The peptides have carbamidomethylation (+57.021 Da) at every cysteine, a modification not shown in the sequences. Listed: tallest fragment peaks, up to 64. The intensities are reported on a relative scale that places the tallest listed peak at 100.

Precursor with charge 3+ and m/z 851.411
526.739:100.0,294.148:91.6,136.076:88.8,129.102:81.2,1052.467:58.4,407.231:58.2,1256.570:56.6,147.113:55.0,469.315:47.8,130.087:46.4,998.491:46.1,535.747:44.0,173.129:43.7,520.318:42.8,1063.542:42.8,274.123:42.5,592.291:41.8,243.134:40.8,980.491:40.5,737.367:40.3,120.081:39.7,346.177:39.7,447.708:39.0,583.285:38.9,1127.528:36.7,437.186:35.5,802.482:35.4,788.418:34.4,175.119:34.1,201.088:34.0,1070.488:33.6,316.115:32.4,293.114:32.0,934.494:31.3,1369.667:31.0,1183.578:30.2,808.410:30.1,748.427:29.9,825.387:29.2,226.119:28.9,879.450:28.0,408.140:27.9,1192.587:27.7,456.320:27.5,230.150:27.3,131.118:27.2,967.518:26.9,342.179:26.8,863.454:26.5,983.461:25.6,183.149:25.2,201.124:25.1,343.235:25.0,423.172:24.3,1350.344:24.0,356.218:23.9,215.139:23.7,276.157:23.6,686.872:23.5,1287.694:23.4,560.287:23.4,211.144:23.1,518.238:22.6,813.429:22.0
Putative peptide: NKHGETSASASLLEEADYELLM(ox)K
Estimated confidence: almost certain
Mods: oxidation on M22 | Formula: C108H174N28O41S | Bond coverage: 11 of 22 | From protein: Titin (TTN, Q8WZ42) | Residues: 1160-1182 | Measured neutral mass: 2551.211 Da | Order not fixed by the main ion series: N1-A8, S9-A10, A16-E19
Matched peaks: y1 = 147.113 | y2 = 294.148 | y3 = 407.231 | y4 = 520.318 | y8 = 998.491 | y9 = 1127.528 | y10 = 1256.570 | y11 = 1369.667 | b8 = 825.387 | b10 = 983.461 | b11 = 1070.488 | b11^2+ = 535.747 | b12 = 1183.578 | b12^2+ = 592.291 | y1-18 = 129.102 | y1-17 = 130.087 | y2-64 = 230.150 | y3-64 = 343.235 | y4-64 = 456.320 | y6-64 = 748.427 | y7-64 = 863.454 | y8-64 = 934.494 | y8-18 = 980.491 | b2-17 = 226.119 | b9-18^2+ = 447.708 | b11-18 = 1052.467 | b11-18^2+ = 526.739 | b12-18^2+ = 583.285 | int(SL-28) = 173.129 | int(EA) = 201.088 | int(SL) = 201.124 | int(LE-28) = 215.139 | int(LE) = 243.134 | int(YE) = 293.114 | int(EAD) = 316.115 | int(LLE) = 356.218 | int(DYE) = 408.140 | imm. Y = 136.076

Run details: The sample under study is from Homo sapiens. Sample details: clinical group: histologically normal; time: fetal; material: heart; extract: basic reversed-phase peptide fractionation; method: basic reversed-phase fractionation, LTQ Orbitrap Elite; fraction: 17. The digest was prepared with trypsin. Ion dissociation was performed by HCD.